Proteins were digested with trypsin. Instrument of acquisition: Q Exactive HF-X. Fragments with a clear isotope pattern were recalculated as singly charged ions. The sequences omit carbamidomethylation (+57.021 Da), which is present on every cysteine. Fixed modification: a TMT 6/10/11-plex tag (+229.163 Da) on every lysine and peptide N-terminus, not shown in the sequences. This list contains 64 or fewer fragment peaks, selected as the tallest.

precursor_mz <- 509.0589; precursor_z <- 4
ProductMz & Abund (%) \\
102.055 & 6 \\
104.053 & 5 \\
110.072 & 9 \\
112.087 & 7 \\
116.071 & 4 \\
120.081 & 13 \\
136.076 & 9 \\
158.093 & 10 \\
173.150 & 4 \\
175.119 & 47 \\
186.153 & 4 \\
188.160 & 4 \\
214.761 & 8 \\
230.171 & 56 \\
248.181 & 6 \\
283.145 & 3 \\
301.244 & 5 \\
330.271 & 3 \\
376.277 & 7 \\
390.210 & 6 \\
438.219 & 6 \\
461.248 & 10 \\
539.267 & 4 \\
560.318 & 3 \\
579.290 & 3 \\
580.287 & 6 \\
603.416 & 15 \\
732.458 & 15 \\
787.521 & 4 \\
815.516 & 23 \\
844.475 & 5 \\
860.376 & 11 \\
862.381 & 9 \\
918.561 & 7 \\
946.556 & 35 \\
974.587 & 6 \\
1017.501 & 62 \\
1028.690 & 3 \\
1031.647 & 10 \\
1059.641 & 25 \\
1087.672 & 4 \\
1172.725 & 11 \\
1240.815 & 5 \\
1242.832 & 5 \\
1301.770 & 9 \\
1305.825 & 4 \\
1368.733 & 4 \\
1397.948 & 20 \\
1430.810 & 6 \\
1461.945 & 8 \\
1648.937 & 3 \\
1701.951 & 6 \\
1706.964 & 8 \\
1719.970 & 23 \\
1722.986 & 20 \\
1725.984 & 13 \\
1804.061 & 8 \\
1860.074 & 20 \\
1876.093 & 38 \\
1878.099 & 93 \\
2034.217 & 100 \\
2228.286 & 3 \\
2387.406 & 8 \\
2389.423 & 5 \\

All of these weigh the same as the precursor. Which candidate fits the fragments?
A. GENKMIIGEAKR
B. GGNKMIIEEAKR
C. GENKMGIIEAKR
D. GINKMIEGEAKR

Answer: B
Matches (b and y ions) = 5 for A, 11 for B, 5 for C and 5 for D.

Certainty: almost certain, 99%
What each peak is: {"175.119": "y1", "603.416": "y3", "732.458": "y4", "974.587": "y6", "1087.672": "y7", "815.516": "b4", "946.556": "b5", "1059.641": "b6", "1172.725": "b7", "1301.770": "b8", "1430.810": "b9", "158.093": "y1-NH3", "844.475": "y5-NH3", "787.521": "a4", "918.561": "a5", "1031.647": "a6", "102.055": "immonium E", "104.053": "immonium M", "112.087": "immonium R-NH3", "230.171": "intact tag"}